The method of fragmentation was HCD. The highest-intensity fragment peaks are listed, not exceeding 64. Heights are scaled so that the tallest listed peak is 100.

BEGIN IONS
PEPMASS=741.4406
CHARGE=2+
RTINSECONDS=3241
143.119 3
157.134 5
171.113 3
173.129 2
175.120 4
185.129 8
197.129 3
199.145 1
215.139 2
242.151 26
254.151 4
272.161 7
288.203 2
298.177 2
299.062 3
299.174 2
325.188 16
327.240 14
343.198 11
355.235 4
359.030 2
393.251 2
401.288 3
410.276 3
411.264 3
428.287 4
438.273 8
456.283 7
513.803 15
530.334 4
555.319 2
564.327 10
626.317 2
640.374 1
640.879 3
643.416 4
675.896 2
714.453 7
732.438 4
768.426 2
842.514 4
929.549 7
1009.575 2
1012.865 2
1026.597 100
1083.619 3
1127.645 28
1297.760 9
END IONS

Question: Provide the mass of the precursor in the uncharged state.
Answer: It comes to 1480.867 Da, via (m/z − 1.00728) × 2.

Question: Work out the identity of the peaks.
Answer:
ion	m/z
y1	175.120
y2	288.203
y3	401.288
y4	530.334
y5	643.416
y6	714.453
y7	842.514
y8	929.549
y9	1026.597
y9++	513.803
y10	1127.645
y10++	564.327
y12	1297.760
b2	185.129
b3	242.151
b4	355.235
b5	456.283
b7	640.374
b8	768.426
y9-NH3	1009.575
y10-H2O++	555.319
y13-H2O++	675.896
b5-H2O	438.273
a2	157.134
a4	327.240
a5	428.287
precursor-H2O++	732.438
int. GL-CO	143.119
int. GL	171.113
int. LT-H2O	197.129
int. LT	215.139
int. GLT-H2O	254.151
int. GLT	272.161
int. AGLT	343.198
int. PSQALE	626.317

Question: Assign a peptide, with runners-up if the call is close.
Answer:
  IAGLTPSQALEIIR (very high)

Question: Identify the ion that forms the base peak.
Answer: m/z 1026.597, ion y9, the last 9 residues (PSQALEIIR), charge 1+.

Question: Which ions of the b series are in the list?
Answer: b2, b3, b4, b5, b7 and b8.